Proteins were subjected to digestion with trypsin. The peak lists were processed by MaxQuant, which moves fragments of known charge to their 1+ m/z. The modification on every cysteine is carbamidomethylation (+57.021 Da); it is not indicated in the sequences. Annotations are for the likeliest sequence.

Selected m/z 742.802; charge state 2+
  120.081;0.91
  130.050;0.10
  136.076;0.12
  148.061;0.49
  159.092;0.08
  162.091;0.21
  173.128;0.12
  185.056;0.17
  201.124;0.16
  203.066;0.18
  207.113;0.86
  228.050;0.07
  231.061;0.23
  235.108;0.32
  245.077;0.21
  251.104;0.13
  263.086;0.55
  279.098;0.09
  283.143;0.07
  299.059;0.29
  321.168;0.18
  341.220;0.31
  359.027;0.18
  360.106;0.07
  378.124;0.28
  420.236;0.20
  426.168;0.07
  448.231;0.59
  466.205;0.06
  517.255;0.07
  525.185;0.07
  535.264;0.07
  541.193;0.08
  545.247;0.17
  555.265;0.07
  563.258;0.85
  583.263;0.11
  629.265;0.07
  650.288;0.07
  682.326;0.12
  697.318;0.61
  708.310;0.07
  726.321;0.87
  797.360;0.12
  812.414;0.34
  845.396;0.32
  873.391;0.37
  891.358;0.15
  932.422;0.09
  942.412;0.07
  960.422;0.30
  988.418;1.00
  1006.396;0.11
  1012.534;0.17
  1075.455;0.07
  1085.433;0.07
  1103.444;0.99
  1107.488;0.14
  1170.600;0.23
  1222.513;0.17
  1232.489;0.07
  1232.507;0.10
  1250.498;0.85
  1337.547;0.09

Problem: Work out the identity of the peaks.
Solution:
| m/z | ion |
|---|---|
| 148.061 | y1 |
| 263.086 | y2 |
| 525.185 | y4 |
| 1250.498 | y11 |
| 235.108 | b2 |
| 583.263 | b6 |
| 682.326 | b7 |
| 797.360 | b8 |
| 960.422 | b9 |
| 1107.488 | b10 |
| 1222.513 | b11 |
| 1337.547 | b12 |
| 130.050 | y1-H2O |
| 245.077 | y2-H2O |
| 360.106 | y3-H2O |
| 1232.489 | y11-H2O |
| 942.412 | b9-H2O |
| 545.247 | b10-H2O^2 |
| 207.113 | a2 |
| 555.265 | a6 |
| 932.422 | a9 |
| 426.168 | DYF internal |
| 448.231 | PGGHV internal |
| 541.193 | DYFD internal |
| 563.258 | PGGHVD internal |
| 120.081 | imm(F) |
| 136.076 | imm(Y) |

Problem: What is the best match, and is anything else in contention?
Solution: FSPGGHVDYFDDE
Assignment confidence: 99%

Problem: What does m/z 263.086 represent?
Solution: mz=263.086; ion=y2; description=the last 2 residues (DE), charge 1+

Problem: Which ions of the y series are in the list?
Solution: y1, y2, y4 and y11.

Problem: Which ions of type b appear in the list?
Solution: b2, b6, b7, b8, b9, b10, b11 and b12.